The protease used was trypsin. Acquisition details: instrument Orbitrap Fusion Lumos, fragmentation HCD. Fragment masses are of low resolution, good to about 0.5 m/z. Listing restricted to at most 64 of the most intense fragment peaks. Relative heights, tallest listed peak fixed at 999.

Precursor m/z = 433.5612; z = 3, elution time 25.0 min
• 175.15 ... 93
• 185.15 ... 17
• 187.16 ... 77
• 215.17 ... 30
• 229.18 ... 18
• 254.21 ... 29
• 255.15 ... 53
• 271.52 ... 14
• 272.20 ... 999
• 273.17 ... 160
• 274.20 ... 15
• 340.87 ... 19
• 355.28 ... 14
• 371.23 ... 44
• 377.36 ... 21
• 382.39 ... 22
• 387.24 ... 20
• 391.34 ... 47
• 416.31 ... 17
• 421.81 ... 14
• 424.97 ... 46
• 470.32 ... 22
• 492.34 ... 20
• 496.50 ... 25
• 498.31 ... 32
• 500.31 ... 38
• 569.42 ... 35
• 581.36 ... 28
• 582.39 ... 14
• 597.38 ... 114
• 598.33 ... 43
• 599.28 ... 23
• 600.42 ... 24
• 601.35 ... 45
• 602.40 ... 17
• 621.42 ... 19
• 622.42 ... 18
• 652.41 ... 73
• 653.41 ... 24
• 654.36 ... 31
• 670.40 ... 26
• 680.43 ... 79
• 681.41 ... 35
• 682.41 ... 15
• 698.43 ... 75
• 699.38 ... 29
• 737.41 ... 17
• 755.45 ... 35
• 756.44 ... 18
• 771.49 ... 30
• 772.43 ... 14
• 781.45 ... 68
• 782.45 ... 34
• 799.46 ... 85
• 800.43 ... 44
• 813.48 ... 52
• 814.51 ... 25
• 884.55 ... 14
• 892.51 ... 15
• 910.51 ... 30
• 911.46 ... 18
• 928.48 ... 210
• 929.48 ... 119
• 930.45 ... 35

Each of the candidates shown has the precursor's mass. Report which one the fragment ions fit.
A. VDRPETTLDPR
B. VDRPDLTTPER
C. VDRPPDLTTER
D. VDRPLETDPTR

VDRPETTLDPR, labeled A.

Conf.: high
Annotated peaks:
175.15 y1
272.20 y2
500.31 y4
601.35 y5
928.48 y8
600.42 y10(2+)
215.17 b2
371.23 b3
597.38 b5
698.43 b6
799.46 b7
254.21 y2-H2O
255.15 y2-NH3
813.48 y7-H2O
910.51 y8-H2O
781.45 b7-H2O
187.16 a2
598.33 b5 iso1
602.40 y5 iso1
699.38 b6 iso1
800.43 b7 iso1
814.51 y7-H2O iso1
911.46 y8-H2O iso1
929.48 y8 iso1